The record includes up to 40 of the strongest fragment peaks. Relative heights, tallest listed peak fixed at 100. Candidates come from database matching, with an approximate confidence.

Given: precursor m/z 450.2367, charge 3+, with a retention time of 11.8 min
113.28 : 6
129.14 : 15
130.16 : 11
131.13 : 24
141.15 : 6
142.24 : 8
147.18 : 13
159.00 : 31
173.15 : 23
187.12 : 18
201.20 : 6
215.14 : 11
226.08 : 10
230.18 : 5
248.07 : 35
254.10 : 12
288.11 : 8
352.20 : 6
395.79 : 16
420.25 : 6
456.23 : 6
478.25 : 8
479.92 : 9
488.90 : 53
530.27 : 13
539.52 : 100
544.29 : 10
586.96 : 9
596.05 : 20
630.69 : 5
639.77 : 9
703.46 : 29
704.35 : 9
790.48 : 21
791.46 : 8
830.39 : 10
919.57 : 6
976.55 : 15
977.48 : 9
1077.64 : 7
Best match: ASLTGESPKTETK
Match confidence: very high, 99%
Mods: none
Cleavages seen: 10 of 12
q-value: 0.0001
Observed mass: 1347.688 Da
Stretches of unproven order: P8-K9, T10-E11
Ion assignments: 129.14 -> y1-H2O, 131.13 -> a2, 141.15 -> b2-H2O, 147.18 -> y1, 159.00 -> b2, 187.12 -> b4^2+, 230.18 -> y2-H2O, 248.07 -> y2, 254.10 -> b3-H2O, 352.20 -> y6^2+, 395.79 -> y7^2+, 478.25 -> y4, 479.92 -> y9-H2O^2+, 488.90 -> y9^2+, 530.27 -> y10-H2O^2+, 539.52 -> y10^2+, 586.96 -> y11-H2O^2+, 596.05 -> y11^2+, 639.77 -> y12^2+, 703.46 -> y6, 704.35 -> y6 M+1, 790.48 -> y7, 791.46 -> y7 M+1, 919.57 -> y8, 976.55 -> y9, 977.48 -> y9 M+1, 1077.64 -> y10

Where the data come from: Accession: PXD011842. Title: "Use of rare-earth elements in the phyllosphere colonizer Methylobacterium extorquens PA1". Source species: Methylorubrum extorquens PA1. Experimental condition: strain: PA1; material: bacterial cells; setting: in planta (Arabidopsis thaliana phyllosphere). The peptides result from digestion with trypsin. Tandem mass spectra were obtained on Orbitrap Fusion by means of HCD fragmentation. The fragment scans are low resolution (about ±0.5 m/z).